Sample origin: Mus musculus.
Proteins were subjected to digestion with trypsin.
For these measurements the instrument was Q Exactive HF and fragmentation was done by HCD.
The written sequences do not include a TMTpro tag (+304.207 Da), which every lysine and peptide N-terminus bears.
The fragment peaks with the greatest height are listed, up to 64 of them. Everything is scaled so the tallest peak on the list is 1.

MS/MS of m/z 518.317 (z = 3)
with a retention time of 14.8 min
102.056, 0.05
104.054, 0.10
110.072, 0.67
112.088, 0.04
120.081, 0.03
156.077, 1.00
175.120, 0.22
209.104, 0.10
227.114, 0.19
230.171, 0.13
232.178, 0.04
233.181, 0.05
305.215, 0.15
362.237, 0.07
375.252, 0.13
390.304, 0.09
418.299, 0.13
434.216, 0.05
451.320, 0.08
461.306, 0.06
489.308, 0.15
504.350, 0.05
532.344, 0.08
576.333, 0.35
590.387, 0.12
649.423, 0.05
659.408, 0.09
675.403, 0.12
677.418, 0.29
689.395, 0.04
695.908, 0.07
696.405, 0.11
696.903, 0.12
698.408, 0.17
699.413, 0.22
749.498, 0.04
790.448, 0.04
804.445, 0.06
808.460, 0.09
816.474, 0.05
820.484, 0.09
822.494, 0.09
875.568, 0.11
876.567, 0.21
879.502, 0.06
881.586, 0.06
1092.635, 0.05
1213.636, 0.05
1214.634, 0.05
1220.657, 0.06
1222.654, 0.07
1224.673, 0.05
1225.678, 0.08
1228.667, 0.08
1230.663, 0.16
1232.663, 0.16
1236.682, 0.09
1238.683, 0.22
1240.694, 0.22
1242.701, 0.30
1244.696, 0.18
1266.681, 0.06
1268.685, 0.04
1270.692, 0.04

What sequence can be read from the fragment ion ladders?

For the precursor at m/z 518.317 in charge state 3+, the neutral mass is 1551.929 Da.

y ladder as read from the C-terminus, with water plus a proton (19.018) as the base:
y1 175.120: +156.102 = R
y? 749.498: +574.378 = an unresolved gap
y? 1092.635: +343.137 = an unresolved gap
From the end of the y ladder to the whole peptide (MH+): 460.30 = tentatively R, or G + V, after taking off the terminal +304.21, order unknown

The b series is read from the N-terminus and starts from a proton (1.007):
b1 362.237: +361.230 = G with the terminal +304.21
b2 461.306: +99.069 = V
b3 576.333: +115.027 = D
b4 675.403: +99.070 = V
b5 804.445: +129.042 = E

Putting the steps together: GVDVE[574.378]R. This is not a full sequence.

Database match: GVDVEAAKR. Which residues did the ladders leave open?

- AAK[TMTpro]: calculated 574.376, observed 574.378
Whole peptide: calculated 1551.923 Da, measured 1551.929.

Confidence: 0.99
Fragment annotation: imm. E at 102.056, imm. R-NH3 at 112.088, y1 at 175.120, intact tag at 305.215, b1 at 362.237, y4^2+ at 375.252, b2 at 461.306, y6^2+ at 489.308, b3 at 576.333, b4 at 675.403, y4 at 749.498, b5 at 804.445, y7 at 1092.635